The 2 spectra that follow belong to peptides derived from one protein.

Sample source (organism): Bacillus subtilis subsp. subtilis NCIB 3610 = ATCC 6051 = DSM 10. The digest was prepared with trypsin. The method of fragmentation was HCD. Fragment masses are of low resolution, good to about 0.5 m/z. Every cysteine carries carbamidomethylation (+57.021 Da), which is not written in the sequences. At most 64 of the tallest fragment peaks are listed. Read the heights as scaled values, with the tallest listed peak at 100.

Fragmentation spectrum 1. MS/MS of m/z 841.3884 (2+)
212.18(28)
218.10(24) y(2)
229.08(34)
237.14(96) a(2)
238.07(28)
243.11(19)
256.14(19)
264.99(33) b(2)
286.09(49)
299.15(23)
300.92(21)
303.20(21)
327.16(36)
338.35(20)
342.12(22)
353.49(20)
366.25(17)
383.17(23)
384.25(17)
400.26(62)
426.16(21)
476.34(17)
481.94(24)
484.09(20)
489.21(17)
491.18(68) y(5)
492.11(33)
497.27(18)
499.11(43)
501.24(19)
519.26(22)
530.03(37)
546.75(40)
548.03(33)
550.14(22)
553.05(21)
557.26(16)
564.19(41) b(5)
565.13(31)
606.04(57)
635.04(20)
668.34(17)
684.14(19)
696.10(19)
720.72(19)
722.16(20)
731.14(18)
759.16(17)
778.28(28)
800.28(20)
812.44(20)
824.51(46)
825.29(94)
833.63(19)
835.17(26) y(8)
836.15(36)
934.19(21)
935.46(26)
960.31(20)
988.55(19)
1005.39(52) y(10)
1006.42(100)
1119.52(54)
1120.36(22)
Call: TYNNAIAVDNDGSEAK [0.99]

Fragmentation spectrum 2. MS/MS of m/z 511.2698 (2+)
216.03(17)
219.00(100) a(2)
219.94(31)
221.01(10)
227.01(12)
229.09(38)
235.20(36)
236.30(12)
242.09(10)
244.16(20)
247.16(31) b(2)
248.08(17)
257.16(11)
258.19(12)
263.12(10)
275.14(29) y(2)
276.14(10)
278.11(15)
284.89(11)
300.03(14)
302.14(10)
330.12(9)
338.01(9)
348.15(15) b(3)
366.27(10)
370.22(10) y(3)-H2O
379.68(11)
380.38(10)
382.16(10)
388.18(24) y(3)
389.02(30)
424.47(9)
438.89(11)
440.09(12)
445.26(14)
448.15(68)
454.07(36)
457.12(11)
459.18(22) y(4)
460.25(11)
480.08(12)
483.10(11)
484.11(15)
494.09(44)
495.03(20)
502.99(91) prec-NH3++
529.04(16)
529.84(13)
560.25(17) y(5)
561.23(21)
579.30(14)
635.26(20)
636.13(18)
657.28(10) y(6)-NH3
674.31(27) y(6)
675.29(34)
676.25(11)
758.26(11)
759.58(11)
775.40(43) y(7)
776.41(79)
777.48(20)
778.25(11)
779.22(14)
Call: DMTNTAIKK [0.99]

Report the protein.
Alkaline phosphatase 3 (phoB, P19405).

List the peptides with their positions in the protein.
TYNNAIAVDNDGSEAK (114-129), DMTNTAIKK (254-262).

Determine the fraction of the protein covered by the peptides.
25/462 residues (5%).